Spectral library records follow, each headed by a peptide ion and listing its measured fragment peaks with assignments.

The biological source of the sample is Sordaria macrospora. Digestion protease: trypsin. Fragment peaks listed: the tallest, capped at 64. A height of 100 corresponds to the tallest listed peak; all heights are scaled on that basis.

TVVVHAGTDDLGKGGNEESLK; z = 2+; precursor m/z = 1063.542
173.1290	13	a2
201.1234	36	b2
209.1036	10	int(HA)
237.1343	4	int(VH)
300.1918	52	b3
301.7885	4	?
308.1706	5	int(VHA)
347.2291	14	y3
371.2681	4	a4
399.2605	13	b4
476.2729	11	y4
482.1983	5	?
491.2959	3	?
508.3290	21	?
518.3073	5	b5-H2O
536.3206	44	b5
579.3626	5	a6
589.3450	11	b6-H2O
597.2315	4	?
605.3103	3	y5
607.3556	39	b6
664.3795	9	b7
765.4204	4	b8
776.3832	6	y7
795.8840	5	y16++
833.4012	43	y8
855.4073	10	y17-H2O++
864.4108	67	y17++
872.4154	4	?
880.4542	21	b9
886.5153	3	?
905.4378	4	y18-NH3++
913.9514	31	y18++
924.9294	3	b19-H2O++
961.4919	10	y9
963.4885	27	y19++
976.4812	4	?
990.4909	6	b20++
995.4747	29	b10
999.5500	10	?
1018.5154	29	y10
1041.5302	3	?
1045.5303	3	?
1054.5338	39	parent-H2O++
1108.5623	15	b11
1131.5977	52	y11
1165.5763	5	b12
1246.6321	39	y12
1293.6670	23	b13
1350.7068	3	b14
1361.6365	12	y13
1444.6630	5	?
1462.6801	14	y14
1501.7156	11	y15-H2O
1519.7128	100	y15
1572.7438	13	y16-H2O
1590.7676	98	y16
1650.8021	11	b17
1709.8164	7	y17-H2O
1727.8191	80	y17
1779.8452	17	b18
1826.9005	9	y18
1924.9469	4	?
1960.9442	12	?
Confidence: 0.99

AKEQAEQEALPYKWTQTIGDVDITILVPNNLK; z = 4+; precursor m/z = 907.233
258.1447	3	int(KE)
312.1547	6	b3-NH3
326.1444	7	int(PNN)
343.2347	2	?
357.2130	4	y3-NH3
359.1567	2	?
374.2416	3	y3
387.1465	4	?
389.2184	3	int(PYK)
411.2324	4	?
439.2307	8	b4-H2O
488.2842	3	y4
500.2366	2	?
538.3002	3	?
567.3229	2	?
568.3103	8	y5-NH3
583.2714	2	?
585.3349	100	y5
684.4039	51	y6
733.8519	5	?
788.4269	2	?
797.4890	59	y7
797.9203	2	?
804.4055	4	int(PYKWTQ)
887.4466	6	b15++
905.4491	4	?
910.5708	19	y8
914.4194	5	b8
951.4741	5	b16++
985.4557	18	b9
1000.5175	3	?
1011.6202	24	y9
1018.5347	9	?
1070.5428	2	a10
1072.5624	3	?
1081.5151	3	b10-NH3
1098.5435	43	b10
1124.6965	2	y10
1145.5510	6	?
1190.5850	13	?
1194.1013	4	b21++
1235.6256	3	?
1237.6221	3	?
1239.7266	5	y11
1243.0996	2	b22-NH3++
1289.6558	3	?
1358.6665	5	b12
1404.6729	12	?
1406.7058	4	b25-NH3++
1517.7571	4	?
1600.7949	4	?
1777.9420	15	y31++
1778.9171	9	?
1984.9606	9	b17-H2O
2002.9962	14	b17
2098.0510	8	b18-H2O
2116.0654	21	b18
2173.0850	5	b19
2288.1104	33	b20
2502.2070	62	b22
2615.2749	7	b23
2680.3149	3	?
2698.3171	51	b24-H2O
2829.3979	3	b25
Confidence: 0.99

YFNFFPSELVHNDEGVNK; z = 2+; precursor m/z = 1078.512
234.1234	10	int(FN-CO)
261.1255	3	?
261.1569	9	y2
262.1181	15	int(FN)
283.1437	21	a2
311.1384	18	b2
385.1911	4	?
389.1825	12	?
409.1866	21	int(FNF)
413.1865	5	?
417.2451	4	y4
425.1814	40	b3
427.2217	2	?
437.1818	3	?
458.2060	4	?
488.2505	3	?
511.2308	8	?
527.2269	11	?
528.2385	3	?
539.2277	2	?
544.2552	17	a4
546.2875	7	y5
555.2224	4	b4-NH3
572.2516	23	b4
575.2871	3	?
652.2704	2	?
661.3115	5	y6
663.3461	4	int(PSELVH)
674.2975	10	?
691.3192	7	b11++
719.3363	10	?
719.8507	10	?
720.3253	2	?
775.3586	15	y7
777.3866	4	?
793.3867	5	?
892.4158	9	?
894.3969	3	y8-H2O
912.4147	26	y8
923.9365	5	?
964.4734	8	?
1011.4871	12	y9
1021.4552	9	?
1030.0822	4	?
1124.5641	8	y10
1175.5273	3	?
1177.5520	12	?
1193.5508	4	?
1291.5829	9	?
1340.6204	5	y12
1341.6484	8	?
1403.6833	2	?
1419.6570	7	?
1420.6826	17	y13-NH3
1421.6682	12	?
1437.6918	100	y13
1439.6650	6	?
1567.7374	5	y14-NH3
1584.7783	10	y14
1585.7500	20	?
1586.7340	2	?
1611.7305	2	?
1732.8203	5	?
1845.8497	2	y16
Confidence: 0.99